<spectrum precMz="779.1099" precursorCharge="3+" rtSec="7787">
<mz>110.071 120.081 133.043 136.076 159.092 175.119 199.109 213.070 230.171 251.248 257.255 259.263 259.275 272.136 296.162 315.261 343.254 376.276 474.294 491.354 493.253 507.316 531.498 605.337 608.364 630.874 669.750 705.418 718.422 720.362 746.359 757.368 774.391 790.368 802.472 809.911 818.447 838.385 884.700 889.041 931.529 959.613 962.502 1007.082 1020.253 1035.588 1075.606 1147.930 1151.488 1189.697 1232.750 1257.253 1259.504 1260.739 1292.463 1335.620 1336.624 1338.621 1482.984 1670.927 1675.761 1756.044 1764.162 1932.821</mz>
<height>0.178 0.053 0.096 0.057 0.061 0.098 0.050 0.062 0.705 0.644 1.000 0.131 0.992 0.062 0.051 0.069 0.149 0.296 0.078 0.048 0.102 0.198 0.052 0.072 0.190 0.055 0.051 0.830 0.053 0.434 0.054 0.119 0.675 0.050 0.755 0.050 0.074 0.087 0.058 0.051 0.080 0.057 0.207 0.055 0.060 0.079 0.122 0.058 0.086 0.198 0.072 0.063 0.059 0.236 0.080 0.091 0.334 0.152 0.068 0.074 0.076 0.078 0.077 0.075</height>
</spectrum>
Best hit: (tmt)-MQK(tmt)EITALC(cam)PPTMK(tmt) (0.99)
Mods: a TMT 6/10/11-plex tag on the N-terminus, a TMT 6/10/11-plex tag on K3, carbamidomethylation on C9 and a TMT 6/10/11-plex tag on K14 | Chemical formula: C94[13C]12H182N21[15N]3O27S3 | Calculated mass: 2334.3082 Da | Precursor error: -0.1 ppm | Matched intensity: 34% | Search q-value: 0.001 | Protein match: Actin beta/gamma 1 (MGAL_10B046341, A0A8B6ERS1) | Protein's organism: Mytilus galloprovincialis
Peak identities: [(376.276, "y1"), (507.316, "y2"), (608.364, "y3"), (705.418, "y4"), (802.472, "y5"), (962.502, "y6"), (1189.697, "b6"), (1260.739, "b7"), (630.874, "b7++"), (1232.750, "a7"), (296.162, "internal PPT"), (133.043, "imm(C(cam))"), (230.171, "intact tag")]

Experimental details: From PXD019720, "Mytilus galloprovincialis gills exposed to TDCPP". Source organism: Mytilus galloprovincialis. Mediterranean mussels were exposed for 7 and 28 days to seawater (control), an acetone solvent control, or 10 µg/L of the flame retardant TDCPP, and their gill proteomes were compared. Gill protein pools from the six treatments were labelled with TMT 6-plex, with one pool per treatment in each of three multiplexed experiments. Each experiment was split into eight high-pH reversed-phase fractions. Conditions of this sample: run type: fraction series; material: gills; mixed conditions: control, solvent control (acetone) and TDCPP 10 µg/L at 7 and 28 days; extract: high pH reversed-phase peptide fraction; fraction: fraction 7. Protease for the digest: trypsin. The peptides were measured on LTQ Orbitrap Elite.